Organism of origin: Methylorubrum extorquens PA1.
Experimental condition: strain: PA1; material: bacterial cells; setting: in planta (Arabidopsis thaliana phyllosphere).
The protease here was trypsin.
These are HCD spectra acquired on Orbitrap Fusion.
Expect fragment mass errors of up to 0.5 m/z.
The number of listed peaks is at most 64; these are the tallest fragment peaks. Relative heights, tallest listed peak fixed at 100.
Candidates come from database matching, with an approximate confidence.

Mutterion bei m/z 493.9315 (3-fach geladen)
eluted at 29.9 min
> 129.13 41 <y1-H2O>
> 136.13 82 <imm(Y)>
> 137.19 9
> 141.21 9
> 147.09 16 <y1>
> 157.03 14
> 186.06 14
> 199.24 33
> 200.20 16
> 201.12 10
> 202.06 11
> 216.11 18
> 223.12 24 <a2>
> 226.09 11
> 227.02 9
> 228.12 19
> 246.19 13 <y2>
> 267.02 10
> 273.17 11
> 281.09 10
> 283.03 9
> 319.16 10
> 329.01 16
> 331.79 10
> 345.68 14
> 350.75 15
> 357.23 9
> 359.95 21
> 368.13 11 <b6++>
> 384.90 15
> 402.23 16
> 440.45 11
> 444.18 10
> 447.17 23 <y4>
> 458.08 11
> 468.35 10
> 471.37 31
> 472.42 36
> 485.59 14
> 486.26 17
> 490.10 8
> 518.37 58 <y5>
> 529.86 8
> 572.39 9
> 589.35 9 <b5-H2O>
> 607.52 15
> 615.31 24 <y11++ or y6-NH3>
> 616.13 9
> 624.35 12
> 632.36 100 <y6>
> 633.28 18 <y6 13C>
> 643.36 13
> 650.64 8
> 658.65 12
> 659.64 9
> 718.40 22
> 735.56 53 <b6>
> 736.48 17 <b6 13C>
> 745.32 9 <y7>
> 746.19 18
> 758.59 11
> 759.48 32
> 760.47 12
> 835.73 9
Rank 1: YSKLDQINASNVK
Assignment confidence: confident, 99%
Calculated monoisotopic mass: 1478.7729 Da
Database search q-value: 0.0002
Order not shown by the fragments: Y1-Q6, S10-N11